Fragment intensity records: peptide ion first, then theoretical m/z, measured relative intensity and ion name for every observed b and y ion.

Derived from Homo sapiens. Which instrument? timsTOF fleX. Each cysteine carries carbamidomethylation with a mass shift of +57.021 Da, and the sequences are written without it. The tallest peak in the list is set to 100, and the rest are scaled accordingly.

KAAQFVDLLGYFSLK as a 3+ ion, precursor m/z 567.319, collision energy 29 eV
657.361:35 (y5+)
677.364:55 (b12++)
760.399:100 (b7+)
873.483:57 (b8+)
940.550:54 (y8+)
1043.588:15 (b10+)

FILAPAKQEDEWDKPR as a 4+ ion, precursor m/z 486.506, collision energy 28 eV
701.341:34 (y11++)
701.373:87 (y5+)
841.928:100 (y14++)
945.442:39 (y7+)
1074.485:74 (y8+)

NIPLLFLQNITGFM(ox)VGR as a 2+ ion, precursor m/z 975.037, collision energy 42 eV
625.313:23 (y5+)
783.382:24 (y7+)
896.466:40 (y8+)
939.566:52 (b8+)
1010.509:100 (y9+)
1053.609:58 (b9+)
1138.567:47 (y10+)
1471.831:10 (b13+)

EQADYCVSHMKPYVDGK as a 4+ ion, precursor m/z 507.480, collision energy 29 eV
806.441:20 (y7+)
849.884:82 (y14++)
866.335:100 (b7+)
937.481:96 (y8+)
1074.540:43 (y9+)

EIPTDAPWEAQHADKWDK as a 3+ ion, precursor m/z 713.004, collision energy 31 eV
688.318:50 (b12++)
899.413:13 (y15++)
899.437:33 (y7+)
947.940:100 (y16++)
1098.533:12 (y9+)

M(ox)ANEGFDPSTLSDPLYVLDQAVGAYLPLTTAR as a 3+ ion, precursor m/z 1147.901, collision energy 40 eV
926.004:100 (y17++)
934.536:56 (y8+)
1062.594:73 (y10+)

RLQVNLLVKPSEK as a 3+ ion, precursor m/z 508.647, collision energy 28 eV
724.446:20 (b6+)
837.531:100 (b7+)
913.572:78 (y8+)
936.599:67 (b8+)
1027.615:51 (y9+)
1064.694:38 (b9+)

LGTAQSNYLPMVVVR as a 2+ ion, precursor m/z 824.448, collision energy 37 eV
672.331:100 (b7+)
813.502:14 (y7+)
948.479:80 (b9+)
976.565:92 (y8+)
1045.531:48 (b10+)
1090.608:42 (y9+)
1177.640:76 (y10+)

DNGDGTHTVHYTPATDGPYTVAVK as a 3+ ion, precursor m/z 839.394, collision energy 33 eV
841.856:100 (b16++)
897.370:54 (b9+)
910.465:49 (y17++)
918.893:77 (b18++)
949.499:69 (y9+)
1000.424:49 (b19++)
1034.429:41 (b10+)
1050.547:61 (y10+)
1050.948:79 (b20++)
1058.029:95 (y20++)
1121.584:80 (y11+)
1136.001:79 (b22++)

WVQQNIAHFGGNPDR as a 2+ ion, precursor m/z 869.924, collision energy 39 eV
899.412:40 (y8+)
970.449:49 (y9+)
977.495:100 (b8+)
1083.533:40 (y10+)
1124.564:65 (b9+)

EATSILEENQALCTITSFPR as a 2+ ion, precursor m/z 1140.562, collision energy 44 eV
821.452:69 (y7+)
873.420:25 (b8+)
981.482:65 (y8+)
987.463:56 (b9+)
1094.566:100 (y9+)
1115.521:100 (b10+)